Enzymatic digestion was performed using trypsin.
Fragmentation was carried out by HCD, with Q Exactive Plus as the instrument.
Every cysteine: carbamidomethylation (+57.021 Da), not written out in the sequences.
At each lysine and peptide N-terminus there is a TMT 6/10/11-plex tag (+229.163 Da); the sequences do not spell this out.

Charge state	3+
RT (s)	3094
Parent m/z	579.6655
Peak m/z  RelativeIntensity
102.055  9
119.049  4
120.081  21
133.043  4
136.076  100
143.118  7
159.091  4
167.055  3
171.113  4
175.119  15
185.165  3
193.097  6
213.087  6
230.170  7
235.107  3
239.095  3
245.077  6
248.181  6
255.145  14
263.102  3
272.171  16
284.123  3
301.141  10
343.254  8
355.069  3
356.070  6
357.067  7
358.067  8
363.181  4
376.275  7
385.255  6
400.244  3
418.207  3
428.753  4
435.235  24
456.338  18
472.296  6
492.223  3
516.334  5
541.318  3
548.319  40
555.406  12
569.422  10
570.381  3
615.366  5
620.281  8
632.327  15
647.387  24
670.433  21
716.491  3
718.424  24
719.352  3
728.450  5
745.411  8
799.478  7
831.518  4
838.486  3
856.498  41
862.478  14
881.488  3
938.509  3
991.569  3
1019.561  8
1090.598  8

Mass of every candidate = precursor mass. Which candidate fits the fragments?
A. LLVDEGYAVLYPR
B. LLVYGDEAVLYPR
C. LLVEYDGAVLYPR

A
Matched b and y ions by option: 16 for A, 11 for B and 11 for C.

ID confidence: 99%
Labelled peaks: 102.055 immonium E, 136.076 immonium Y, 143.118 internal AV-CO, 171.113 internal AV, 175.119 y1+, 230.170 intact tag, 235.107 internal YA, 245.077 internal DE, 255.145 y2-NH3+, 272.171 y2+, 343.254 b1+, 418.207 y3-NH3+, 435.235 y3+, 456.338 b2+, 548.319 y4+, 555.406 b3+, 632.327 y11-H2O++, 647.387 y5+, 670.433 b4+, 718.424 y6+, 799.478 b5+, 838.486 b6-H2O+, 856.498 b6+, 881.488 y7+, 938.509 y8+, 991.569 a7+, 1019.561 b7+, 1090.598 b8+